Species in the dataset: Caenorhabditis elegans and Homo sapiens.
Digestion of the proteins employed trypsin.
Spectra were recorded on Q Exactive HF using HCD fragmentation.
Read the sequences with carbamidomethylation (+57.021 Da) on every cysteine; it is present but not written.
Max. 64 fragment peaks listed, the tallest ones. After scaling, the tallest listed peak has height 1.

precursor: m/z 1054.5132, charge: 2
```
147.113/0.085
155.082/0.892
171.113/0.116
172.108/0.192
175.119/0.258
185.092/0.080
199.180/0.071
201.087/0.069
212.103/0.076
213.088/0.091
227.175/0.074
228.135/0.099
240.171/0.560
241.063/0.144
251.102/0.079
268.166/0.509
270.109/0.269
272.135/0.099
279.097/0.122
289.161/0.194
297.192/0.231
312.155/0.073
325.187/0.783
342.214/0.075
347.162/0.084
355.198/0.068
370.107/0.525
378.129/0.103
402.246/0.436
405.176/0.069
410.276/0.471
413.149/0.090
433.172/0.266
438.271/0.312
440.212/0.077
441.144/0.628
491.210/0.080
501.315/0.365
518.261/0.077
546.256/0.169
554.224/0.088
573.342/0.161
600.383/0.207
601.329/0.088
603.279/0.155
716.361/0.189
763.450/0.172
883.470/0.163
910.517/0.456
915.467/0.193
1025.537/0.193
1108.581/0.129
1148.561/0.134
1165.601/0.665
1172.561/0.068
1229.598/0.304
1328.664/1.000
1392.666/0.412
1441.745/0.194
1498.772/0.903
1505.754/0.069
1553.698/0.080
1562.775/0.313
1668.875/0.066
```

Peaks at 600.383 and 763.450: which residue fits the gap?
The observed gap, 163.067, agrees with the residue mass of tyrosine (Y), 163.063.

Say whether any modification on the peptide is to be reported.
Yes. On the peptide: oxidation on M10.

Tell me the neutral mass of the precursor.
2107.012 Da, from (m/z − 1.00728) × 2.

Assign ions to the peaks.
1328.664 y11-CH4SO, 1498.772 y13-CH4SO, 325.187 internal-PGIG, 1165.601 y10-CH4SO, 268.166 internal-PGI, 910.517 y7, 402.246 y3, 1392.666 y11, 501.315 y4, 1562.775 y13, 438.271 internal-PGIGI, 1229.598 y10, 270.109 internal-DPG, 433.172 b4, 175.119 y1, 600.383 y5, 289.161 y2, 1441.745 y12-CH4SO, 1025.537 y8, 915.467 y16++, 716.361 b7, 763.450 y6, 546.256 b5, 883.470 y16-CH4SO++, 603.279 b6, 1108.581 y9-CH4SO, 279.097 b2, 228.135 internal-GIG, 272.135 y2-NH3, 251.102 a2, 518.261 a5, 1505.754 y12, 405.176 a4, 1172.561 y9, 1668.875 y15-CH4SO

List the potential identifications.
YDPGIGIYGM[Oxidation]DFYVVLNR
Chance of being right: 0.99

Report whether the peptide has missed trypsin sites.
No.

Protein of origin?
Large ribosomal subunit protein uL5A (rpl-11.1, Q94300, Caenorhabditis elegans), residues 126 to 143.